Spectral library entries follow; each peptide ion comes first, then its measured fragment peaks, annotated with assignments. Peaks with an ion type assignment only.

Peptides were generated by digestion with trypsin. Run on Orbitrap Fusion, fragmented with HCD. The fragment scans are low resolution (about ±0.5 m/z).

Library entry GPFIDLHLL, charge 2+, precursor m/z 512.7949
> 120.18|9 immonium F
> 127.02|97 a2
> 155.01|100 b2
> 245.11|14 y2
> 274.03|18 a3
> 302.06|38 b3
> 364.22|14 y3-H2O
> 382.18|43 y3
> 484.34|16 y8^2+
> 495.28|20 y4
> 496.34|6 y4 M+1
> 503.82|5 parent-H2O^2+
> 592.29|22 y5-H2O
> 610.30|40 y5
> 611.30|9 y5 M+1
> 643.25|3 b6
> 723.31|46 y6
> 724.36|15 y6 M+1
> 780.28|12 b7
> 852.46|2 y7-H2O
> 870.41|50 y7
> 871.37|17 y7 M+1
> 893.38|3 b8
Match confidence: firm, 99%